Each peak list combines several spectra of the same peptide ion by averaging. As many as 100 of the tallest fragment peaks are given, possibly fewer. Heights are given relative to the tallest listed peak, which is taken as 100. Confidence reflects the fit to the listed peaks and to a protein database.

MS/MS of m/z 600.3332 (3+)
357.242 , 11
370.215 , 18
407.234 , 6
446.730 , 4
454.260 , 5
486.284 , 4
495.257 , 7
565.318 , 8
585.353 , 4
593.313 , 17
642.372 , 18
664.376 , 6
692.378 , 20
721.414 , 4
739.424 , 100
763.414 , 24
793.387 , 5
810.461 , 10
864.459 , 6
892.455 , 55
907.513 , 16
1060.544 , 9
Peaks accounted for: 357.242 -> y3 +PLK, 486.284 -> y4 +E, 585.353 -> y5 +V, 642.372 -> y6 +G, 739.424 -> y7 +P, 370.215 -> y7++, 810.461 -> y8 +A, 907.513 -> y9 +P, 454.260 -> y9++, 407.234 -> b4, 593.313 -> b5 +W, 692.378 -> b6 +V, 763.414 -> b7 +A, 892.455 -> b8 +E, 446.730 -> b8++, 495.257 -> b9++ +P, 1060.544 -> b10 +A, 721.414 -> y7-H2O, 565.318 -> a5, 664.376 -> a6, 864.459 -> a8
Hits:
- GVLHWVAEPAPGVEPLK	99%
Monoisotopic mass: 1797.9778 Da | Share of listed intensity explained: 99% | Bonds covered: 11 of 16

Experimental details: Origin (species): Zea mays. Fragmentation was done with CID.